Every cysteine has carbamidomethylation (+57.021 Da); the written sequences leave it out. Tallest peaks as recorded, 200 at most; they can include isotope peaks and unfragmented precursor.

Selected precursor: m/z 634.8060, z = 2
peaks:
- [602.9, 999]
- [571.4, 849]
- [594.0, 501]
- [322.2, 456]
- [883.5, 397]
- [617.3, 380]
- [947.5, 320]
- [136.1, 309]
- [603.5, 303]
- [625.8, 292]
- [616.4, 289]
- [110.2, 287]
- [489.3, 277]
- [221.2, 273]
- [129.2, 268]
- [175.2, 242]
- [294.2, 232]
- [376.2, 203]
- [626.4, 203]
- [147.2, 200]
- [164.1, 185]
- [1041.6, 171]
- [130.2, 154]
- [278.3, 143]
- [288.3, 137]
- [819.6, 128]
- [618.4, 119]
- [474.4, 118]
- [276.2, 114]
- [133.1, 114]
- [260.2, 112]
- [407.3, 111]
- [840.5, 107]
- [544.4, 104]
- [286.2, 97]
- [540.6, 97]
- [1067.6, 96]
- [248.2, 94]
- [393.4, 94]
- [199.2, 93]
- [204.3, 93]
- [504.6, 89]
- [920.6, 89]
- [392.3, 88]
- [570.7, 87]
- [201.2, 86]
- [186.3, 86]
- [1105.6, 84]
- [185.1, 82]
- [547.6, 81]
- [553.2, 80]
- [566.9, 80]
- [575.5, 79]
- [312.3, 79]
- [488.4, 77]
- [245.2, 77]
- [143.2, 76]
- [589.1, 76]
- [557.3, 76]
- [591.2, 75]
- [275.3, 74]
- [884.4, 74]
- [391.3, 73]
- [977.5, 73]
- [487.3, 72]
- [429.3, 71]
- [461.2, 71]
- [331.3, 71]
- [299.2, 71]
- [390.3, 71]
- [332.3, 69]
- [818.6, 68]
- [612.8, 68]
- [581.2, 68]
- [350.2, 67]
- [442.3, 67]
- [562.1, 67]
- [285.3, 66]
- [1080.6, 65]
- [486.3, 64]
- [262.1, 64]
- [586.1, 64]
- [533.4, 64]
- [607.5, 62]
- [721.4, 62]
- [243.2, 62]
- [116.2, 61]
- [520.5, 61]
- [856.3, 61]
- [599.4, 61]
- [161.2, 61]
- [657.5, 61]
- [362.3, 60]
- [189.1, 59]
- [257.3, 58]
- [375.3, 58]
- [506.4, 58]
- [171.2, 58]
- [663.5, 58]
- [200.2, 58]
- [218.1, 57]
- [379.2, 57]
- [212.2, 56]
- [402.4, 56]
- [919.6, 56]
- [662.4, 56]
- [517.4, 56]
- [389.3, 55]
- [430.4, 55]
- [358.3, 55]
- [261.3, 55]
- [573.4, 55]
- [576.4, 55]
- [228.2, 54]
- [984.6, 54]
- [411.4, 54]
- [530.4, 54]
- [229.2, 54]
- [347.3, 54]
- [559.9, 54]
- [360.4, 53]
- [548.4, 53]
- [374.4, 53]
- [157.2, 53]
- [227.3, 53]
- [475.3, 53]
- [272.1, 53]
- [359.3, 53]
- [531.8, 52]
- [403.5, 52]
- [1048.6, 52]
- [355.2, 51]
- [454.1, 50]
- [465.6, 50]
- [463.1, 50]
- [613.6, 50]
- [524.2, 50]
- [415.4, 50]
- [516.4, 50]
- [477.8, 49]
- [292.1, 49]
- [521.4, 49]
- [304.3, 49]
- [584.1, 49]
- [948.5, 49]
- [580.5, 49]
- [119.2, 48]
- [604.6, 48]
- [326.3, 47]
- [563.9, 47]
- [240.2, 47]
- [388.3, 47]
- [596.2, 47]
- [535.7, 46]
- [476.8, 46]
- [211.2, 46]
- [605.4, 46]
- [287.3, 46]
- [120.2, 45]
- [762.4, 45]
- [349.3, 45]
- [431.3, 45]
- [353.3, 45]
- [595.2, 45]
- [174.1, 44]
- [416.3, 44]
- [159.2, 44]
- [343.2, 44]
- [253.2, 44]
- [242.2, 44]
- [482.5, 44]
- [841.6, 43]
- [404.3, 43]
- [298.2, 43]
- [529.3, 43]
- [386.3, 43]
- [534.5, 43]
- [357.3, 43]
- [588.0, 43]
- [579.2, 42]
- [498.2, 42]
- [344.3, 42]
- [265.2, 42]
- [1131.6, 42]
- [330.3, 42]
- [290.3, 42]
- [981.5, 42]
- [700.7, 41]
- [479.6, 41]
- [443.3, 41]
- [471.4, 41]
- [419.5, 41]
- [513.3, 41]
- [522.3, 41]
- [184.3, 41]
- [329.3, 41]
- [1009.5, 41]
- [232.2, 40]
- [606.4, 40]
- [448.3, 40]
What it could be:
- [Delta:H(2)C(2)]-HGTPEQSAM[Oxidation]IR - 0.80
- other - 0.20
Fragment ions:
b3+: 322.2
y8+: 947.5
a1+: 136.1
precursor-H2O++: 625.8
imm. H: 110.2
y4-NH3+: 489.3
b2+: 221.2
y1+: 175.2
a3+: 294.2
b1+: 164.1
y2+: 288.3
y8++: 474.4
y10+: 1105.6
a4+: 391.3
y4+: 506.4
y9+: 1048.6
y8+ iso1: 948.5
b9+: 981.5

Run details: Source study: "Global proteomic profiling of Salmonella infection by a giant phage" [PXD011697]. Recorded for this sample: organism: Salmonella enterica serovar Typhimurium; material: cells; medium: M9CA medium with glucose. The proteins were cleaved with trypsin. Acquisition was done on Orbitrap Fusion Lumos. MS2 resolution: low (0.5 m/z tolerance).